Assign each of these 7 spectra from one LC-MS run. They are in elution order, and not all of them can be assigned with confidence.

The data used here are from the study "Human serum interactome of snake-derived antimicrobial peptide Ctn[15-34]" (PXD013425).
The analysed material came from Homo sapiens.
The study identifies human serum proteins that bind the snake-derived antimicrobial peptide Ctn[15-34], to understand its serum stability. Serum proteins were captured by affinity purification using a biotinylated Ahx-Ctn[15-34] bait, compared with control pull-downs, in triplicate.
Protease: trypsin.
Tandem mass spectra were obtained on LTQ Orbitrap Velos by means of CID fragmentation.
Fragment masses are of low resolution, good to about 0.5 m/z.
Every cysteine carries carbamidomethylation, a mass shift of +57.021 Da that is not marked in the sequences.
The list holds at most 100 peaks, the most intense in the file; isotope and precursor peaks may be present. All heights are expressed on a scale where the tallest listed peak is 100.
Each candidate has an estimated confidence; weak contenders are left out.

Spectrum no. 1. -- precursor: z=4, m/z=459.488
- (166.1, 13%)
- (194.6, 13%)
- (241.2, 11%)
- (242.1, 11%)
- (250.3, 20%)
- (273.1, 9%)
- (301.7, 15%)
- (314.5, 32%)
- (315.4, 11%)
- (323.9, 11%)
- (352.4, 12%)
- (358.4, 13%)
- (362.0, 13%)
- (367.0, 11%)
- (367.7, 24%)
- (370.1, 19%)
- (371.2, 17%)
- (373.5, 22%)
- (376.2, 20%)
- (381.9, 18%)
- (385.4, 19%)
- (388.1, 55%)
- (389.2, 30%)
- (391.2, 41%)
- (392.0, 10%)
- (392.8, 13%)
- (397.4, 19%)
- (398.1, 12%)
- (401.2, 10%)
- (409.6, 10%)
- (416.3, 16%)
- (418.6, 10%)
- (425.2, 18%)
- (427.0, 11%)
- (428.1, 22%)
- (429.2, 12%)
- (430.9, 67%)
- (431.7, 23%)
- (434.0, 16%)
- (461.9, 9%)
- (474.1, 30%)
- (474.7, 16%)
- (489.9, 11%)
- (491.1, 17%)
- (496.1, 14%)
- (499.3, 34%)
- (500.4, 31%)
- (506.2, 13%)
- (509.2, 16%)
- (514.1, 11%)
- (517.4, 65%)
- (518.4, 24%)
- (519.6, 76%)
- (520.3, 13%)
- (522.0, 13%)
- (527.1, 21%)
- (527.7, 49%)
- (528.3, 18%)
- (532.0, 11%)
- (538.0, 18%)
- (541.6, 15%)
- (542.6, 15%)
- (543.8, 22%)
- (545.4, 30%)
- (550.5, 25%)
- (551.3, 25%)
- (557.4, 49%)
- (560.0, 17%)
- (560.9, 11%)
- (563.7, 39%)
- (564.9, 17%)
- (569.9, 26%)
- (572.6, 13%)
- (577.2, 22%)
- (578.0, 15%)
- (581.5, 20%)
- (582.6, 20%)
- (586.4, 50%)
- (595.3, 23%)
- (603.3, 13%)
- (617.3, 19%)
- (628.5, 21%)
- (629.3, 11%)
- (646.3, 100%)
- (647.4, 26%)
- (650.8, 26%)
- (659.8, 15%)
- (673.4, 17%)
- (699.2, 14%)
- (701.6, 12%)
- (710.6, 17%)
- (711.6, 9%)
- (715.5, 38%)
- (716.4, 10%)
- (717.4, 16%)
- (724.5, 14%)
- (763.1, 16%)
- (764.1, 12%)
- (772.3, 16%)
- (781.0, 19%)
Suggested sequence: (fo)-HLHEGAKSETAEELKK (prob. 80%)
Peak assignments: y5 (646.3); y14^3 (519.6); y12^3 (430.9); y4 (517.4); a3 or y3 (388.1); y15^3 (557.4); b15^3 (563.7); b4 (545.4); y13^3 or y8^2 (474.1); y5 M+1 (647.4); y4 M+1 (518.4); b11^2 (595.3); y11^2 (617.3); b14^2 (781.0); y13^2 (710.6); b6 (673.4); b10^2 (560.0); y6 (717.4); b3 (416.3); b12^2 (659.8); b13^2 (724.5); b1 (166.1)

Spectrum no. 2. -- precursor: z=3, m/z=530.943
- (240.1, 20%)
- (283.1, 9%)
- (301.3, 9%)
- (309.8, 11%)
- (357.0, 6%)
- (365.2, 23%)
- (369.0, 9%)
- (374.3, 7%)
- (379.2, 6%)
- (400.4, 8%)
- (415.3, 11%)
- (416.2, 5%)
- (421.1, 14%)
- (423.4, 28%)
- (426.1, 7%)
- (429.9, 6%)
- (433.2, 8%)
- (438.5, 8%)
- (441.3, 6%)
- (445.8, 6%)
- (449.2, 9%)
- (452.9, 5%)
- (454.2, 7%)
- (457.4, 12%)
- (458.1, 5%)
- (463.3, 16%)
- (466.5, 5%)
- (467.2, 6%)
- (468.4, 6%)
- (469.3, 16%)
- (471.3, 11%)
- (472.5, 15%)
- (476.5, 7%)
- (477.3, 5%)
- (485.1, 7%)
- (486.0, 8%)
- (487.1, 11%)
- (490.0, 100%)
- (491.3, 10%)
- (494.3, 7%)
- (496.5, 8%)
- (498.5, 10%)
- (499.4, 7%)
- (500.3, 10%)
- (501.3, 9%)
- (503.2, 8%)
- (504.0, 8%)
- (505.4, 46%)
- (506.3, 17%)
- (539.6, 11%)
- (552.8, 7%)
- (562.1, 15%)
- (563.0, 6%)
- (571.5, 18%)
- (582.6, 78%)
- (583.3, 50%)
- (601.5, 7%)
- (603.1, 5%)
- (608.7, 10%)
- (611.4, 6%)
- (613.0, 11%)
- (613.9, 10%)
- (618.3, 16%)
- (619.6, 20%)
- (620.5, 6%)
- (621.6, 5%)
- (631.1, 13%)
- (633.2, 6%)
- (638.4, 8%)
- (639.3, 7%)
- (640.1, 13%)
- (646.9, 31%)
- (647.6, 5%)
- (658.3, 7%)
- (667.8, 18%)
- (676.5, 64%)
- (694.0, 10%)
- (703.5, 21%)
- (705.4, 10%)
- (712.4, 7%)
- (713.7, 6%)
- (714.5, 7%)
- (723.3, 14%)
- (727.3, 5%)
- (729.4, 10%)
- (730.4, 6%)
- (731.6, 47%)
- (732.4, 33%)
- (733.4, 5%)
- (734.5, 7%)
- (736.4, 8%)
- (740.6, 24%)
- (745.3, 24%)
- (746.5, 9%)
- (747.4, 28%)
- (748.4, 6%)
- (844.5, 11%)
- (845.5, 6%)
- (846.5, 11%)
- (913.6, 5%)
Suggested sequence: KQIN(-nh3)DYVEKGTQGK (prob. 60%); KQ(-nh3)INDYVEKGTQGK (prob. 10%)
These differ only in where the modification sits.
Peak assignments (first sequence): y13^2 (731.6); y9^2 (505.4); y7 (747.4); b6 (745.3); y12^2 (667.8); y6 (618.3); y8 (846.5); y6^2 (309.8); b7 (844.5); b6 M+1 (746.5); y4 (433.2); y7^2 (374.3); b4 (467.2); y11^2 (611.4); b7 M+1 (845.5); y7 M+1 (748.4); b6-H2O (727.3)

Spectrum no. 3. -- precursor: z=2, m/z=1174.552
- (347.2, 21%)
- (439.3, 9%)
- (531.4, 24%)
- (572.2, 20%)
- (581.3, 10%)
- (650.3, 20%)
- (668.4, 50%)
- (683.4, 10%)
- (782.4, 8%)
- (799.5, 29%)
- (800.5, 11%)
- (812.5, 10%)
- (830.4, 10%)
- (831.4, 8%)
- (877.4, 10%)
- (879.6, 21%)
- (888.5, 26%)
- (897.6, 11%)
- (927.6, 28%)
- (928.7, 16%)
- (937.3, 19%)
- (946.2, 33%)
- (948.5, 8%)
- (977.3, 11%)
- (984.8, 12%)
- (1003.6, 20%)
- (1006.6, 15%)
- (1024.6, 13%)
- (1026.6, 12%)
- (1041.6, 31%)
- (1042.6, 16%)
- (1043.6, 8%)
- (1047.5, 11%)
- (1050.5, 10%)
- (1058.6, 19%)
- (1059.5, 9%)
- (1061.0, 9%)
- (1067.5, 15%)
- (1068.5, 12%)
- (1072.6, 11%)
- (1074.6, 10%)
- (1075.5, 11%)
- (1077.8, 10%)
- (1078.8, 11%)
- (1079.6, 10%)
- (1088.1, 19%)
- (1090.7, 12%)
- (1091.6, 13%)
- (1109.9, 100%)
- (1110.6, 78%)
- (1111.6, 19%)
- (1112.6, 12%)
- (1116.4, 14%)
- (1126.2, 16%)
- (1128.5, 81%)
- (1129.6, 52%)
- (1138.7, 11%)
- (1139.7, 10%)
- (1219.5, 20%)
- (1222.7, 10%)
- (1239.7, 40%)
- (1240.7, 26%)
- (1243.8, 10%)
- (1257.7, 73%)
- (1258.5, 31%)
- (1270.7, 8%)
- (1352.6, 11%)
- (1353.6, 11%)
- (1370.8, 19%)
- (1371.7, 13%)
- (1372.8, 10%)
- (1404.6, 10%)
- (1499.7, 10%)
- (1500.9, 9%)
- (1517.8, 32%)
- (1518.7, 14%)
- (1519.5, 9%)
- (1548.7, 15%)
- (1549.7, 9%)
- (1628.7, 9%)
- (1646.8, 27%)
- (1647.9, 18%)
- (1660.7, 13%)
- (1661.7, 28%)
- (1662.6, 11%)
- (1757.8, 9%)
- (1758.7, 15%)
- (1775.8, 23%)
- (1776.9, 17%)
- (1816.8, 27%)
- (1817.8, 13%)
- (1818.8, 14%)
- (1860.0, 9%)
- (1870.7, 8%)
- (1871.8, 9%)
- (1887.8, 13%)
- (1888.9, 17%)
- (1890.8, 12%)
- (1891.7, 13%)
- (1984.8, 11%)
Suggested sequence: VNKDDEEFIESNKMHAIN(deam)GR via the M+1 peak (prob. 90%)
Calculated mass: 2346.0910 Da
Source protein: Ceruloplasmin (CP, P00450)
Peak assignments: y10 (1128.5); y11 (1257.7); y10 M+1 (1129.6); y6 (668.4); y16^2 (946.2); y13 (1517.8); y9 (1041.6); y11 M+1 (1258.5); y7 (799.5); y8 (927.6); b14-H2O (1661.7); b15 (1816.8); y14 (1646.8); y15^2 (888.5); y5 (531.4); y15 (1775.8); y3 (347.2); b5 (572.2); y6-H2O (650.3); b10 (1219.5); y17^2 (1003.6); y12 (1370.8); y14 M+1 (1647.9); b16 M+1 (1888.9); y15 M+1 (1776.9); y9 M+1 (1042.6); y8 M+1 (928.7); y18^2 (1067.5); b13 (1548.7); y13 M+1 (1518.7); y12 M+1 (1371.7); b16 (1887.8); b15 M+1 (1817.8); y16 M+1 (1891.7); y9-NH3 (1024.6); y16 (1890.8); b9 (1090.7); b14-H2O M+1 (1662.6); b9-H2O (1072.6); y7 M+1 (800.5); b8 (977.3); b7 (830.4); b6-H2O (683.4); b7-H2O (812.5); b13 M+1 (1549.7); b4-H2O (439.3); y7-NH3 (782.4)

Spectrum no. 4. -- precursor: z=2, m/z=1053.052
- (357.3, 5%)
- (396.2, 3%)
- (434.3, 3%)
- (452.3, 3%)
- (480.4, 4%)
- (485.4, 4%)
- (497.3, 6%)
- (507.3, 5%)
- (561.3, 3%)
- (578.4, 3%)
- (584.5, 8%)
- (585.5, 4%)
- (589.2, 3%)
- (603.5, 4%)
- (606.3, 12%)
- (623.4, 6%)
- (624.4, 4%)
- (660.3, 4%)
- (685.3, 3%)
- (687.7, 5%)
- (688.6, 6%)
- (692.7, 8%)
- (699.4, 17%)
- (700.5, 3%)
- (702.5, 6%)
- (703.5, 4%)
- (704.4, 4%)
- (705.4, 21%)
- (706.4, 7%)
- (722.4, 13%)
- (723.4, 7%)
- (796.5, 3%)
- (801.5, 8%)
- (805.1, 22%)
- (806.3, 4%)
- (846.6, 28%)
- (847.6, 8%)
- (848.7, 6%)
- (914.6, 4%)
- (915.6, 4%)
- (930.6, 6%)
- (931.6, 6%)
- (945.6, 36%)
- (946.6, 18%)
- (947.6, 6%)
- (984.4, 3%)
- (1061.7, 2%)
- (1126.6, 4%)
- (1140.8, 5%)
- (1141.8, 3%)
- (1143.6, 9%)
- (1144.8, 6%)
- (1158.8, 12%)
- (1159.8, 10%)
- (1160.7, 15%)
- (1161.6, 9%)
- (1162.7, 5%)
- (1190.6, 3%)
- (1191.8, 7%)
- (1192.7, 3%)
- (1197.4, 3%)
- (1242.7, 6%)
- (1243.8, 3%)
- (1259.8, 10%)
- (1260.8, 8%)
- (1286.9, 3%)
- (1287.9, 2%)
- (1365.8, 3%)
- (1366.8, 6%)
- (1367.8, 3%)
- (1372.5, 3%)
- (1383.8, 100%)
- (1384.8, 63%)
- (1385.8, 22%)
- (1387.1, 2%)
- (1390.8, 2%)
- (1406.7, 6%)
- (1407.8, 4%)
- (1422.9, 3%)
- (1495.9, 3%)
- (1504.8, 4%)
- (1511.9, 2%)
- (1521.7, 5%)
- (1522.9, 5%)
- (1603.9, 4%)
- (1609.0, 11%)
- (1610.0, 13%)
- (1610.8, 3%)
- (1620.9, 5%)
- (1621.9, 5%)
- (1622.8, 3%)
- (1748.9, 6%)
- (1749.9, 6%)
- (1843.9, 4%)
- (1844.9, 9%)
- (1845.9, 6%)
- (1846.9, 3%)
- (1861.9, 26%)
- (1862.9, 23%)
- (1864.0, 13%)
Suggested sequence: VVNN(-nh3)SPQPQNVVFDVQIPK (prob. 35%); VVN(-nh3)NSPQPQNVVFDVQIPK (prob. 35%)
These differ only in where the modification sits.
Peak assignments (first sequence): y12 (1383.8); y12 M+1 (1384.8); y8 (945.6); y7 (846.6); b17 (1861.9); b17 M+1 (1862.9); y14^2 (805.1); b7-NH3 (705.4); y8 M+1 (946.6); y6 (699.4); b11 (1160.7); b7 (722.4); y14 M+1 (1610.0); y10 (1158.8); y14 (1609.0); b12 (1259.8); y10 M+1 (1159.8); b11 M+1 (1161.6); b17-NH3 (1844.9); b11-NH3 (1143.6); b8-H2O (801.5); y7 M+1 (847.6); y5 (584.5); b12 M+1 (1260.8); b7 M+1 (723.4); b7-NH3 M+1 (706.4); b5 (497.3); b16 (1748.9); b9-NH3 (930.6); y12-NH3 (1366.8); b17-NH3 M+1 (1845.9); b12-NH3 (1242.7); b16 M+1 (1749.9); b11-NH3 M+1 (1144.8); b15 M+1 (1621.9); y3 (357.3); b14 M+1 (1522.9); b14 (1521.7); y10-H2O (1140.8); b15 (1620.9); y4 (485.4); b15-NH3 (1603.9); b5-NH3 (480.4); b7-H2O (704.4); b14-NH3 (1504.8); y5 M+1 (585.5); y11 (1286.9); b12-NH3 M+1 (1243.8); y12-H2O (1365.8); y6 M+1 (700.5); y12-NH3 M+1 (1367.8); y13 (1511.9); y11 M+1 (1287.9); b10 (1061.7)

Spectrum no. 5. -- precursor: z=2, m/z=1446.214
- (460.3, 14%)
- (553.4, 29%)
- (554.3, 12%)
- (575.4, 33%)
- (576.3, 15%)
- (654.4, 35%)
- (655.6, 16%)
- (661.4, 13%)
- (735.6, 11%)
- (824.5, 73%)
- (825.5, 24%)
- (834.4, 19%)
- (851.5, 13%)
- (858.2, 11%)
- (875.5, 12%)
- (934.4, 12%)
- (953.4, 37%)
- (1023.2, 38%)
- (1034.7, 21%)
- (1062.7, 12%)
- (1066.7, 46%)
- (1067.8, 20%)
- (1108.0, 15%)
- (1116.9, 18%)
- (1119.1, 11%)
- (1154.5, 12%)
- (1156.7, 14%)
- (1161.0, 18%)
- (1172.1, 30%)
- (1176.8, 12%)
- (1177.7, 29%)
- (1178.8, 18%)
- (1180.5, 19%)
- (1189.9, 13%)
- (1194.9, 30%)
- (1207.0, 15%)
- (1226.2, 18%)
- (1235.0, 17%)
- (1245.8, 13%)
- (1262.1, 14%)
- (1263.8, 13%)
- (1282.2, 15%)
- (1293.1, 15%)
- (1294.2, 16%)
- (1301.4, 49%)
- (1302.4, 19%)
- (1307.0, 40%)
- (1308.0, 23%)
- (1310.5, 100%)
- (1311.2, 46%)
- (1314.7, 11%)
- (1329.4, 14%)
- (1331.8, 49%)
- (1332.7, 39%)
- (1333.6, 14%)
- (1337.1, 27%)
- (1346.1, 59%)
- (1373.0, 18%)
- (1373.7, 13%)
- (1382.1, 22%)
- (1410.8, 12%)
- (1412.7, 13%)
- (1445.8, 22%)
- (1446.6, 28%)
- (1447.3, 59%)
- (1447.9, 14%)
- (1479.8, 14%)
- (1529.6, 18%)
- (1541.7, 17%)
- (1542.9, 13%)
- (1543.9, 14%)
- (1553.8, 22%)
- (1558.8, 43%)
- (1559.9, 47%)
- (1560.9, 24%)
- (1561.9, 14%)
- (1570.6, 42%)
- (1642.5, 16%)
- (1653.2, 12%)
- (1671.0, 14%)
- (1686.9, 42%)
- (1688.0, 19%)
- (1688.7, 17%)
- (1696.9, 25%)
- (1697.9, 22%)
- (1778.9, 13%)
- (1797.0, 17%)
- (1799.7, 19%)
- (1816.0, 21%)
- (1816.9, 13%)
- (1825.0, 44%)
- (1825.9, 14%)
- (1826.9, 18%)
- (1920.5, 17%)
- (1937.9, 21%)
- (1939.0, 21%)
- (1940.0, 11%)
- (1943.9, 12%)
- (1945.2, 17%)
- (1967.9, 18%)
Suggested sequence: SLAPYAQ(deam)DTQEKLNHQLEGLTFQMK (prob. 55%); SLAPYAQDTQEKLN(deam)HQLEGLTFQMK (prob. 20%); SLAPYAQDTQ(deam)EKLNHQLEGLTFQMK (prob. 15%)
These differ only in where the modification sits.
Source protein: Apolipoprotein A-IV (APOA4, P06727)
Peak assignments (first sequence): y7 (824.5); y23^2 (1346.1); y11 (1331.8); y13 M+1 (1559.9); y9 (1066.7); y13 (1558.8); y14 (1686.9); y11 M+1 (1332.7); y17^2 (1023.2); y8 (953.4); y5 (654.4); a6 (575.4); y10 (1194.9); a11 or y10-NH3 (1177.7); y4 (553.4); y7 M+1 (825.5); y15 (1816.0); y9 M+1 (1067.8); y14 M+1 (1688.0); y5 M+1 (655.6); y15 M+1 (1816.9); y4 M+1 (554.3); y16 (1943.9); y10-H2O (1176.8); y11-NH3 (1314.7)

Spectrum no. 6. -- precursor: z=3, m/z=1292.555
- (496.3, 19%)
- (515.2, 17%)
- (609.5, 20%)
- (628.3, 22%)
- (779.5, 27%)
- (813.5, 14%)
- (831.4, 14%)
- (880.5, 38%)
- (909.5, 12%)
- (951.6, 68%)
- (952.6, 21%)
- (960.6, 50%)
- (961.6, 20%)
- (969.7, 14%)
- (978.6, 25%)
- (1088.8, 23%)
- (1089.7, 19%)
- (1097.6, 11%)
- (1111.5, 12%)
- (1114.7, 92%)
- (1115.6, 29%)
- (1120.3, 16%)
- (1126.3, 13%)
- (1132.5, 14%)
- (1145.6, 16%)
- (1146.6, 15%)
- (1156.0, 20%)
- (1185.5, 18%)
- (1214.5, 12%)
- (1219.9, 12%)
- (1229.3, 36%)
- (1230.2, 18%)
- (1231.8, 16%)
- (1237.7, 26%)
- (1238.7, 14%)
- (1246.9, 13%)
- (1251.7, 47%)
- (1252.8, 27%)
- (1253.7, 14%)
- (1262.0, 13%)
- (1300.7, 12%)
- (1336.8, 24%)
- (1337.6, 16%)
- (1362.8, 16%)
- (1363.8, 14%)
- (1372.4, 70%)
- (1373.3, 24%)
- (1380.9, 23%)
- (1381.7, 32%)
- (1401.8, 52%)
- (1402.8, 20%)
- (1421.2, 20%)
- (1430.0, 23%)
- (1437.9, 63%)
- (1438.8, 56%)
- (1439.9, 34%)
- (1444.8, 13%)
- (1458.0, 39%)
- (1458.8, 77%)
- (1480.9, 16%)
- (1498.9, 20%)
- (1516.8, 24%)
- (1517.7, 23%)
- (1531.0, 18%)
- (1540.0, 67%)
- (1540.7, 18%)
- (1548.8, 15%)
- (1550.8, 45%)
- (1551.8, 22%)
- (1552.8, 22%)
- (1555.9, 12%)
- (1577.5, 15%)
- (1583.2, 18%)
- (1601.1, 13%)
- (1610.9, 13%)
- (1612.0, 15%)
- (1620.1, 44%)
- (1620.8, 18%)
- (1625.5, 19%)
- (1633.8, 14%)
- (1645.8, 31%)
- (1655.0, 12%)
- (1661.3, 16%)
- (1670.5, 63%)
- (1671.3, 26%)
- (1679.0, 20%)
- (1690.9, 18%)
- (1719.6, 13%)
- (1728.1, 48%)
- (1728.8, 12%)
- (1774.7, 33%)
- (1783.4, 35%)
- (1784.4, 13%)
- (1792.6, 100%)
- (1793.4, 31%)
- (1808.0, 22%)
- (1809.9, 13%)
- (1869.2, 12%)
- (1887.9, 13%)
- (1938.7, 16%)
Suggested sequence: unknown

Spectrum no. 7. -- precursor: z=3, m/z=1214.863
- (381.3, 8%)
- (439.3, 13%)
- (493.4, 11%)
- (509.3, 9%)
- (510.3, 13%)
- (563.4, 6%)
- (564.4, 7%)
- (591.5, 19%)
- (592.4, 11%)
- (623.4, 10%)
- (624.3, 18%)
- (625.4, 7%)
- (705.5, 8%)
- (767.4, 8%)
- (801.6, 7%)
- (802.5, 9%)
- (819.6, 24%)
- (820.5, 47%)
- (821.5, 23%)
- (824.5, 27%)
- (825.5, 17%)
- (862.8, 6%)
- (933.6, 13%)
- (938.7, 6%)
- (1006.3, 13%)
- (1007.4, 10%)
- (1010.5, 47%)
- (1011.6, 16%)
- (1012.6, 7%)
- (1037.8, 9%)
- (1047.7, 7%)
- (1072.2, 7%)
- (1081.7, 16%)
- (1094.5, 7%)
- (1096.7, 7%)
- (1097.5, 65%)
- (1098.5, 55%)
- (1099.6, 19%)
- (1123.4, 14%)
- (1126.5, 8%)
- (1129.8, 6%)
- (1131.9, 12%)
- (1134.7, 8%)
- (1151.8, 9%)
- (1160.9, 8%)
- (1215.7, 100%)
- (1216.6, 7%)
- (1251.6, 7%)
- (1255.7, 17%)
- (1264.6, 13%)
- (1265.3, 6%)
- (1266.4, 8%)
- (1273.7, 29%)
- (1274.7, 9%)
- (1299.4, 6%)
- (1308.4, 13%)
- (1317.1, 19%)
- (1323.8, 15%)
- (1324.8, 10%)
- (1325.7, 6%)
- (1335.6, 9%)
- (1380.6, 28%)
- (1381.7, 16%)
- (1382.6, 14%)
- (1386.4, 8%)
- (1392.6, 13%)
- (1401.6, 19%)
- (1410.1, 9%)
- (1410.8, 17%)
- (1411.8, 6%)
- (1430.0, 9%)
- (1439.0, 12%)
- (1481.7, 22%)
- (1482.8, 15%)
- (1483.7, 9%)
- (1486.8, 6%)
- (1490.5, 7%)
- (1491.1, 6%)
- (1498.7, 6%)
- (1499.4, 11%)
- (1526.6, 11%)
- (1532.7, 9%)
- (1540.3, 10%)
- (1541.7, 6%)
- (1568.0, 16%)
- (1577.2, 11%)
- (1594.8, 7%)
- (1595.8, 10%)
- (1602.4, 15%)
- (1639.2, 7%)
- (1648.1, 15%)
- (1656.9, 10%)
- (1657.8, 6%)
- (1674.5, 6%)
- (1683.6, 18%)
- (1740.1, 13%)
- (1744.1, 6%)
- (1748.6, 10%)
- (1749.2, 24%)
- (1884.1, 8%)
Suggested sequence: DSCQ(deam)GDSGGPHVTEVEGTSFLTGIISWGEECAMK (prob. 60%)
Peak assignments: y9 (1097.5); y9 M+1 (1098.5); y8 (1010.5); b25^2 (1273.7); y12 (1380.6); y7 (824.5); y13 (1481.7); b26^2 (1317.1); b32^2 (1683.6); y7 M+1 (825.5); b30^2 (1568.0); y8 M+1 (1011.6); y12 M+1 (1381.7); b21^2 (1081.7); y11 (1323.8); b31^2 (1648.1); y13 M+1 (1482.8); b28^2 (1439.0); y11 M+1 (1324.8); y4 (509.3); b23-H2O^2 (1151.8); y6 (767.4); b23^2 (1160.9); y28^2 (1490.5); y14 (1594.8); b32-H2O^2 (1674.5)